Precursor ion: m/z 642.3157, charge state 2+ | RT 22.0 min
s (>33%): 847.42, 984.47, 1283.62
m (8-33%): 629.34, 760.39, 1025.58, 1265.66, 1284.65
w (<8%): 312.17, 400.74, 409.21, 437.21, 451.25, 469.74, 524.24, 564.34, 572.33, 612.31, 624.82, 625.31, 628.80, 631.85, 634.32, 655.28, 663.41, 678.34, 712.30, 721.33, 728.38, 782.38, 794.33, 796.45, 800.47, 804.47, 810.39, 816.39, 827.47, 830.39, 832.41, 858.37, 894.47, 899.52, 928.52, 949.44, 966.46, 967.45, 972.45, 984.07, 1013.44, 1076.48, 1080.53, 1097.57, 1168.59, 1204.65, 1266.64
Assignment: DAIHSMGFIHR (confident)
Mods: none
Molecular formula: C56H86N18O15S
Protein's organism: Homo sapiens
Residues whose order the peaks leave open: F8-I9, H10-R11
Interpreted peaks: a4 (409.21) | b4 (437.21) | b5 (524.24) | y4 (572.33) | y5 (629.34) | b6 (655.28) | b7 (712.30) | y6 (760.39) | y7-NH3 (830.39) | y7 (847.42) | y8-H2O (966.46) | y8-NH3 (967.45) | b9 (972.45) | y8 (984.47) | y9-NH3 (1080.53) | y9 (1097.57) | y10 (1168.59) | precursor (1283.62)

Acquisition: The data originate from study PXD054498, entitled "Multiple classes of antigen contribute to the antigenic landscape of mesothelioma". The sample was obtained from Homo sapiens. Recorded for this sample: material: pleural effusion cells; clinical group: epithelioid malignant pleural mesothelioma; extract: HLA class I peptides (W6/32 immunoprecipitation). A protease was not used on the sample before the peptides were measured. Analysis was carried out on Bruker Daltonics timsTOF series.